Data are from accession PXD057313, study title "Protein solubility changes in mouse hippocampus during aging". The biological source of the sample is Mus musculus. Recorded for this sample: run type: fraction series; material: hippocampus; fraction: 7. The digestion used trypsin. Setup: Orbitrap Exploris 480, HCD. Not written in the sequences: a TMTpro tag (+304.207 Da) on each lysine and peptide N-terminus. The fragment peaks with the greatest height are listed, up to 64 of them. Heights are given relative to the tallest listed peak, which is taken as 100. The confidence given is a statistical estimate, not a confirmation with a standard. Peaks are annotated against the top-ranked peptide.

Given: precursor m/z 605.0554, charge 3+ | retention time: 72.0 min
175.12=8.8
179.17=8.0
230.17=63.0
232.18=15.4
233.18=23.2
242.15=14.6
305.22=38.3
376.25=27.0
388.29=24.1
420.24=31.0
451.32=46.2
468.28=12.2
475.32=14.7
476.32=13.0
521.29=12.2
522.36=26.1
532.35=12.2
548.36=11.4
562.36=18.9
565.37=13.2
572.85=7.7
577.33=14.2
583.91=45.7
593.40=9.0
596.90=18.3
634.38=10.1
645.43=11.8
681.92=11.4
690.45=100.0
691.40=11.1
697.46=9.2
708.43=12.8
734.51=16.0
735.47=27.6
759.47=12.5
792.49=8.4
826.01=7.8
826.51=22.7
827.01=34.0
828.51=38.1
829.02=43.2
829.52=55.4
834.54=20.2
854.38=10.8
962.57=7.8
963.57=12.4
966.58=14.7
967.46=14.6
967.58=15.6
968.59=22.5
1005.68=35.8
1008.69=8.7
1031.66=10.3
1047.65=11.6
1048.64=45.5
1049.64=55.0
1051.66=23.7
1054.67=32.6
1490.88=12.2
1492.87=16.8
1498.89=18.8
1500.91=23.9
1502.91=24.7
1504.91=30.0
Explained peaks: 305.22 -> whole tag, 420.24 -> b1, 451.32 -> y1, 521.29 -> b2, 522.36 -> y2, 562.36 -> b5^2+, 593.40 -> y3, 634.38 -> b3, 681.92 -> b8^2+, 690.45 -> y4, 691.40 -> b4, 697.46 -> y8^2+
Sequence: DTLGKPAAK (0.99)
PTMs: only the fixed ones | Precursor error: +8.4 ppm | Bond coverage: 8 of 8 | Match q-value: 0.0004 | Protein: Protein O-glucosyltransferase 1 (Poglut1, Q8BYB9) | Protein's organism: Mus musculus | Residues the ladder does not order: none